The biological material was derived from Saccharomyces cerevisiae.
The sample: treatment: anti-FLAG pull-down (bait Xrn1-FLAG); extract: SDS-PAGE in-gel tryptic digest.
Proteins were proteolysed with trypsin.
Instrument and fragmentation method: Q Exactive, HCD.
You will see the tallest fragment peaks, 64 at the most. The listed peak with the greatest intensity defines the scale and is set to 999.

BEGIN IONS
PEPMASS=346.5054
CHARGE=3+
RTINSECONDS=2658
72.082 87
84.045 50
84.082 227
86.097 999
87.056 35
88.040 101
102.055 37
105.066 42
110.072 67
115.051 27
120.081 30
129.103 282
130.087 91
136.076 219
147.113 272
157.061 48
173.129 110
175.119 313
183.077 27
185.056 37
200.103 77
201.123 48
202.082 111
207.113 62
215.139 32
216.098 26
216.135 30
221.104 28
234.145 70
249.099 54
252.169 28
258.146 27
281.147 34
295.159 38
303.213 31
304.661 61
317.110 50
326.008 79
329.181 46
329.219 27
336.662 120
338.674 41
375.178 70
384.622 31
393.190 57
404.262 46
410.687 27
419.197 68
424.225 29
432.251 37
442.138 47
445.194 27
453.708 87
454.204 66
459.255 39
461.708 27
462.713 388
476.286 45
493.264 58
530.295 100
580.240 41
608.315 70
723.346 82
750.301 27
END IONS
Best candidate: ISNDSKW[Dioxidation]R (90%)
Calculated monoisotopic mass: 1036.4938 Da | Mass error: +0.6 ppm | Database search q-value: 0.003 | Protein: 5'-3' exoribonuclease 1 (XRN1, P22147) | Position in protein: 155-162 | Protein's organism: Saccharomyces cerevisiae | Neutral mass: 1036.494 Da | Order taken from the database: S5-K6
Peak labels:
ion	m/z
y(1)	175.119
y(2)	393.190
y(4)	608.315
y(4)^2	304.661
y(5)	723.346
y(6)^2	419.197
y(7)^2	462.713
b(2)	201.123
y(2)-18	375.178
y(6)-17^2	410.687
y(7)-18^2	453.708
y(7)-17^2	454.204
a(2)	173.129
internal SN	202.082
internal SK	216.135
internal SND	317.110
imm. K-17	84.082
imm. L/I	86.097
imm. N	87.056
imm. D	88.040